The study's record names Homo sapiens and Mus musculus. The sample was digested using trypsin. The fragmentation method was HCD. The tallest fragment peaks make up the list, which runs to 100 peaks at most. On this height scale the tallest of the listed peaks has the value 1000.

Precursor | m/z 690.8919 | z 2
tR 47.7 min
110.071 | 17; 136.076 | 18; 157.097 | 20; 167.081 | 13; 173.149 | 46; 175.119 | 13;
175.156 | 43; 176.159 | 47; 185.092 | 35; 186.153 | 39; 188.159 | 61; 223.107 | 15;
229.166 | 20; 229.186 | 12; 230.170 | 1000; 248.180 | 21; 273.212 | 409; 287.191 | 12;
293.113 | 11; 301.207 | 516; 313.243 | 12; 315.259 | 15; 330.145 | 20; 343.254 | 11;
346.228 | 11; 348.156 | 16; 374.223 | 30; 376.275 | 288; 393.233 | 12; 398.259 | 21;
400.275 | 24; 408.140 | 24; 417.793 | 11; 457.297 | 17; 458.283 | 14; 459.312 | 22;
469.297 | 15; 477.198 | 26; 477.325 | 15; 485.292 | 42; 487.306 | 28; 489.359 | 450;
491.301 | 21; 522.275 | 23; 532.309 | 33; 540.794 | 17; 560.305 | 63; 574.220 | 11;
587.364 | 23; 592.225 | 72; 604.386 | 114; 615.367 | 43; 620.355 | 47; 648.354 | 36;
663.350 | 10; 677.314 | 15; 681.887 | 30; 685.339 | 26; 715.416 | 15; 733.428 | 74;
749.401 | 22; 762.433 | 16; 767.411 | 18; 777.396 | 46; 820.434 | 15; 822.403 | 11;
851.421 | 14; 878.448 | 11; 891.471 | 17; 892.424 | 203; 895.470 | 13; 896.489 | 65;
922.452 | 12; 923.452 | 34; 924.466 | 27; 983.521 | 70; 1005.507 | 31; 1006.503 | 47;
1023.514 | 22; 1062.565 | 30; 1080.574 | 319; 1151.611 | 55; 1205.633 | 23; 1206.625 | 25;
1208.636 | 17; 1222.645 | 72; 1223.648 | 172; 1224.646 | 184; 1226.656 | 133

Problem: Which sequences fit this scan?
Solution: (+229.16)-APSYEDLK(+229.16)
P(correct): 0.99

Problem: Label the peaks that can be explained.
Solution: 376.275 y1; 489.359 y2; 604.386 y3; 733.428 y4; 896.489 y5; 983.521 y6; 1080.574 y7; 540.794 y7++; 301.207 b1; 398.259 b2; 485.292 b3; 648.354 b4; 777.396 b5; 892.424 b6; 1005.507 b7; 587.364 y3-NH3; 715.416 y4-H2O; 1062.565 y7-H2O; 273.212 a1; 457.297 a3; 749.401 a5; 681.887 p-H2O++; 157.097 internal PS-CO; 167.081 internal PS-H2O; 185.092 internal PS; 293.113 internal YE; 330.145 internal PSY-H2O; 348.156 internal PSY; 408.140 internal YED; 477.198 internal PSYE; 592.225 internal PSYED; 136.076 Y immonium; 230.170 cleaved tag

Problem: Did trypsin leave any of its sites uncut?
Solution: None were missed.